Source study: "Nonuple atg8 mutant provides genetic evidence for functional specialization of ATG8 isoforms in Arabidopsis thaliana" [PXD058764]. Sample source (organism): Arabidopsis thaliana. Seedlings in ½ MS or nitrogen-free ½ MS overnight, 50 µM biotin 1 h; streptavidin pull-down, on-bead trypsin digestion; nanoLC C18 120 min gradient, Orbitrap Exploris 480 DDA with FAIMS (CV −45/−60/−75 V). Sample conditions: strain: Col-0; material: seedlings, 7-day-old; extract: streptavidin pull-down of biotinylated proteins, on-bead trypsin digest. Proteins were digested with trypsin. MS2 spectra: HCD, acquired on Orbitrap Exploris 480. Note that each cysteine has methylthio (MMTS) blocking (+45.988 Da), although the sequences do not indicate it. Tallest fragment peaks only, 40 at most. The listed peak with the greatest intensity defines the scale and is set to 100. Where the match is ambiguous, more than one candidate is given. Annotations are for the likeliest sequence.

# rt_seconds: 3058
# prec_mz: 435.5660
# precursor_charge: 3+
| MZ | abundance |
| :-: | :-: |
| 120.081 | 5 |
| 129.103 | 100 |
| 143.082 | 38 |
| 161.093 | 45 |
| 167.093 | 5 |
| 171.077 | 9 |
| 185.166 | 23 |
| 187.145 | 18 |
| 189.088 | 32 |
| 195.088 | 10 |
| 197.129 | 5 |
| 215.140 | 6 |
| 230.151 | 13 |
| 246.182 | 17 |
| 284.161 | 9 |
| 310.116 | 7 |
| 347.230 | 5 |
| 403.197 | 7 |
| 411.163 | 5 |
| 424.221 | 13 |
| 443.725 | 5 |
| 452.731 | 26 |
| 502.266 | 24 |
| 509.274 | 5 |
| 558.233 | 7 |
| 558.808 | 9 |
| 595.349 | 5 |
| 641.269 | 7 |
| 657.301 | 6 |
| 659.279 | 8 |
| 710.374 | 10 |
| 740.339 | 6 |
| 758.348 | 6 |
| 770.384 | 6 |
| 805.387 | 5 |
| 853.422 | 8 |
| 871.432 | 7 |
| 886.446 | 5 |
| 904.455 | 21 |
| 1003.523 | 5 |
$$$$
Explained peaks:
120.08  Imm-F
161.09  a2
167.09  internal GH-28
171.08  b2-18
187.15  internal TL-28
189.09  b2
195.09  internal GH
197.13  internal TL-18
215.14  internal TL
230.15  internal TK
246.18  y2
284.16  b3-18
310.12  internal GHD
347.23  y3
411.16  internal GHDT
424.22  y7^2
443.73  y8-18^2
452.73  y8^2
502.27  y9^2
558.81  y10^2
595.35  y5
710.37  y6
886.45  y8-18
904.46  y8
1003.52  y9
Assignment: STLVGHDTFTKV
Match probability: 0.99
Other candidates: none close
Modifications: none | Formula: C58H93N15O19 | Error: -0.8 ppm | Cleavages seen: 8 of 11 | From protein: Streptavidin (P22629) | Residues: 146-157 | Protein's organism: Streptomyces avidinii | Precursor neutral mass: 1303.676 Da | Order taken from the database: S1-T2, T8-F9, K11-V12